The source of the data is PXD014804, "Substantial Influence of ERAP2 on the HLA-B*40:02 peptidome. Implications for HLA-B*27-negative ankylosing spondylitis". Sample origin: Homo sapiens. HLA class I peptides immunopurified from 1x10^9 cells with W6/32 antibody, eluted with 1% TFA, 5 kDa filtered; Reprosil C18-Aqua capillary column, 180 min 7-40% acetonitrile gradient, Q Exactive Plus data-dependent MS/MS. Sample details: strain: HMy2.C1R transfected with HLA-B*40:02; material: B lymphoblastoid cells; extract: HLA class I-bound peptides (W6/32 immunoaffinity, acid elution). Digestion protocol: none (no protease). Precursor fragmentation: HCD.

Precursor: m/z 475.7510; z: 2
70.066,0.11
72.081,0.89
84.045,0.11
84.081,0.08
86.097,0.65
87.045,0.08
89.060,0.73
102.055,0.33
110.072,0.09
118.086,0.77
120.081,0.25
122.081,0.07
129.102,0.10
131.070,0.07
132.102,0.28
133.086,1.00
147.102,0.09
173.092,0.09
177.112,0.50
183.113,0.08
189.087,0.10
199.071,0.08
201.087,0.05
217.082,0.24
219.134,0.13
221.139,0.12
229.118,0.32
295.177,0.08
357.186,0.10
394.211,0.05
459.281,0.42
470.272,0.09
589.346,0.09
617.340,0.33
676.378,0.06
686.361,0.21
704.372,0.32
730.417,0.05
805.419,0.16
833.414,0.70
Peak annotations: 118.086 (y1 +V), 201.087 (b2 +AE), 357.186 (b3 +R), 470.272 (b4 +I), 617.340 (b5 +F), 704.372 (b6 +S), 833.414 (b7 +E), 229.118 (y2-H2O), 686.361 (b6-H2O), 173.092 (a2), 589.346 (a5), 676.378 (a6), 805.419 (a7), 189.087 (internal SE-CO), 199.071 (internal SE-H2O), 217.082 (internal SE), 72.081 (imm. V), 84.045 (imm. E-H2O), 86.097 (imm. L/I), 102.055 (imm. E), 120.081 (imm. F)
Ranked matches:
1. AERIFSEV - 0.99
Modifications: none
Elemental formula: C42H67N11O14
Theoretical neutral mass: 949.4869 Da
Error: +0.6 ppm
Bonds covered: 6 of 7
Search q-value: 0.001
Species: Homo sapiens